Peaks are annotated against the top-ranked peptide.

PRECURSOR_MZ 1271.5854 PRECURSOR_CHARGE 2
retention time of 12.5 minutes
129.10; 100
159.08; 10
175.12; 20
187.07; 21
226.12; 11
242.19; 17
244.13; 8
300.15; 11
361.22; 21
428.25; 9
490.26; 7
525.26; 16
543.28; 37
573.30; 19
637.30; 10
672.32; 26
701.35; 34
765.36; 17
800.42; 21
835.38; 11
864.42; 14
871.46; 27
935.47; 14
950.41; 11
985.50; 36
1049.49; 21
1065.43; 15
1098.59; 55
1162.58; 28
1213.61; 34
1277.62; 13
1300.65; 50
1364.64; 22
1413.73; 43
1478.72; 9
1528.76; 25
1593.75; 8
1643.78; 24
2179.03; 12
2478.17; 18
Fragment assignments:
y1	175.12
y3	361.22
y4	490.26
y5	637.30
y6	765.36
y7	864.42
y8	935.47
y9	1049.49
y10	1162.58
y11	1277.62
y12	1364.64
b2	187.07
b3	300.15
b4	428.25
b5	543.28
b6	672.32
b7	835.38
b8	950.41
b9	1065.43
y5-CH4SO	573.30
y6-CH4SO	701.35
y7-CH4SO	800.42
y8-CH4SO	871.46
y9-CH4SO	985.50
y10-CH4SO	1098.59
y11-CH4SO	1213.61
y12-CH4SO	1300.65
y13-CH4SO	1413.73
y14-CH4SO	1528.76
y15-CH4SO	1643.78
b5-H2O	525.26
a2	159.08
Likeliest peptide: DALKDEYDDLSDLNAVQM(+15.99)ESVR (99%)
Chemical formula: C105H168N28O43S; Calculated mass: 2541.1541 Da; Precursor error: +0.9 ppm; Explained intensity: 80%; Backbone bonds with an ion: 19 of 21; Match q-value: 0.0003

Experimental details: Enzymatic digestion was performed using trypsin. Spectra from Orbitrap Fusion Lumos.